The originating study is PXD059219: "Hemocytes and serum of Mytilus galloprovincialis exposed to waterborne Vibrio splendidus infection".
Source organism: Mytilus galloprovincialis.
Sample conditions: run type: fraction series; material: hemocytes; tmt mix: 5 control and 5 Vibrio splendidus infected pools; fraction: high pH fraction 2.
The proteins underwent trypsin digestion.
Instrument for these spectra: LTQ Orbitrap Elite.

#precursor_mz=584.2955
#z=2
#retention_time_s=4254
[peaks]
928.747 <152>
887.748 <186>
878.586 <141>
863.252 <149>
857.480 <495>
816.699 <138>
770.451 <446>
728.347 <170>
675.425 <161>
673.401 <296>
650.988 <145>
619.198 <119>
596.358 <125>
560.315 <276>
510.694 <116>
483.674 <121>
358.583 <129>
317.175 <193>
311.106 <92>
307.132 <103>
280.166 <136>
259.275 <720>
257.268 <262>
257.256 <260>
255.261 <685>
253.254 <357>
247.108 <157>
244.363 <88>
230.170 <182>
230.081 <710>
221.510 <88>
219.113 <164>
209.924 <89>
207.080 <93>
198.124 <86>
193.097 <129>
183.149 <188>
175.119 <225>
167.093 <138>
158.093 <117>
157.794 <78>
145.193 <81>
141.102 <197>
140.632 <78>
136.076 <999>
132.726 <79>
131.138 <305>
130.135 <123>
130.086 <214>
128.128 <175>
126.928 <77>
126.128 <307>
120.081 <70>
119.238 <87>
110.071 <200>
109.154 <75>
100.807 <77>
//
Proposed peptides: {"YM[+15.9949]SPLTAGVGR": "99%"}
Modifications: oxidation on M2; Chemical formula: C50H82N14O16S; Calculated mass: 1166.5754 Da; Error: +0.9 ppm; Explained intensity: 26%; Bonds covered: 5 of 10; Protein's organism: Mytilus galloprovincialis; Observed mass: 1166.576 Da; Residues whose order the peaks leave open: Y1-M2, T6-G10
Fragment assignments:
m/z 136.076: imm. Y
m/z 857.480: y9+
m/z 770.451: y8+
m/z 673.401: y7+
m/z 560.315: y6+
m/z 175.119: y1+
m/z 247.108: b2-CH4SO+
m/z 158.093: y1-NH3+
m/z 311.106: b2+